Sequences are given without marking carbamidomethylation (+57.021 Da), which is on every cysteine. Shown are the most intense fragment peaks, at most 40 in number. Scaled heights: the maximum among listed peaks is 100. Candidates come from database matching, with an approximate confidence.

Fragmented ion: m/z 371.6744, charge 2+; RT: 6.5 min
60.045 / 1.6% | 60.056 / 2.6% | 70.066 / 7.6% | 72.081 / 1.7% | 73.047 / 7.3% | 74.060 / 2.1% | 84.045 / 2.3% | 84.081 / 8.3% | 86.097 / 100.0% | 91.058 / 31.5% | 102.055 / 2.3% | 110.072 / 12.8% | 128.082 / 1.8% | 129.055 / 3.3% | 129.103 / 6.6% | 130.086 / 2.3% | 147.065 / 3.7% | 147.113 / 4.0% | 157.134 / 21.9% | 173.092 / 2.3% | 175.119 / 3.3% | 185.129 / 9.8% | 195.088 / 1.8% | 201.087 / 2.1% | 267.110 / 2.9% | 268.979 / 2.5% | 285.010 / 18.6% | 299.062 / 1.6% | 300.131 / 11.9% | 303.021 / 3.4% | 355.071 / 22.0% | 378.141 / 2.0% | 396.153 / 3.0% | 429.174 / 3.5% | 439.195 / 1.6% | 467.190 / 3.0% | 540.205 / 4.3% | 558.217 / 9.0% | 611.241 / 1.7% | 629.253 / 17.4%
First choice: LAEEHGS (confident)
PTMs: none
Calculated monoisotopic mass: 741.3293 Da
Mass error: +6.6 ppm
Share of listed intensity explained: 61%
Bonds covered: 4 of 6
Source protein: ATP synthase F(1) complex catalytic subunit beta, mitochondrial (Atp5f1b, P56480)
Residues: 523-529
Organism: Mus musculus
Marked peaks:
60.045: imm. S
84.045: imm. E-H2O
86.097: imm. L/I
102.055: imm. E
110.072: imm. H
157.134: a2
173.092: int. AE-CO
185.129: b2
195.088: int. HG
201.087: int. AE
267.110: int. EH
300.131: y3
378.141: int. EEH-H2O
396.153: int. EEH
429.174: y4
467.190: int. AEEH
540.205: y5-H2O
558.217: y5
611.241: y6-H2O
629.253: y6

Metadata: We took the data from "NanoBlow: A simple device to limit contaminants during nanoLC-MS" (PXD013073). Source species: Mus musculus. The sample: material: brain tryptic digest; dose: 100 ng peptide injected. The peptides come from proteins digested with trypsin. Precursors were fragmented using HCD; instrument: Q Exactive.